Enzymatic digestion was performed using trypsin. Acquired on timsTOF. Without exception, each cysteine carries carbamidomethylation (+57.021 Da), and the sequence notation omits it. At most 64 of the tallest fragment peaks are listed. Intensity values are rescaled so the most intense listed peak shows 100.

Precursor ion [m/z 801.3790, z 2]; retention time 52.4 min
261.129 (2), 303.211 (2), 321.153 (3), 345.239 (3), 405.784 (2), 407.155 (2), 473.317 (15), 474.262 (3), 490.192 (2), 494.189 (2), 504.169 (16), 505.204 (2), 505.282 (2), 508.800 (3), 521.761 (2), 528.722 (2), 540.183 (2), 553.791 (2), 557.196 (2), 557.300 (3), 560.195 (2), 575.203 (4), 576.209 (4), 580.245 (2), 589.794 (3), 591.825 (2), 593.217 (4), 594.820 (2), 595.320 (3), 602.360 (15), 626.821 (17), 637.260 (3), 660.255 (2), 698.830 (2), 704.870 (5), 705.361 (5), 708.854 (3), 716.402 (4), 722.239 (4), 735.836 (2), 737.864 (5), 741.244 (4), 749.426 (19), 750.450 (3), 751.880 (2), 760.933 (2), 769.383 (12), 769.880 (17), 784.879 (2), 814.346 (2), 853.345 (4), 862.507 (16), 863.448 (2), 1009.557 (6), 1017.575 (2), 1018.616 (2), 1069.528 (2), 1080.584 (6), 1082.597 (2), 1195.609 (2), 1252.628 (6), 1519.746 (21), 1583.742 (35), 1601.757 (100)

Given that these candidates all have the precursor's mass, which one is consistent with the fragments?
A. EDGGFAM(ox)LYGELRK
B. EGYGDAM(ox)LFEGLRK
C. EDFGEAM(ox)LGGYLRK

Candidate B. For the b and y ions, the match counts are 2 for A, 14 for B and 1 for C.

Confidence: very strong, 99%
Explained peaks:
303.21  y2
473.32  y4
602.36  y5
749.43  y6
862.51  y7
1009.56  y8
505.28  y8++
1080.58  y9
1195.61  y10
1252.63  y11
626.82  y11++
407.16  b4
593.22  b6
853.35  b8
589.79  y10-NH3++
594.82  y11-CH4SO++
504.17  b5-H2O
575.20  b6-H2O
722.24  b7-H2O
769.38  precursor-CH4SO++
1601.76  precursor
769.88  precursor-CH4SO++ iso1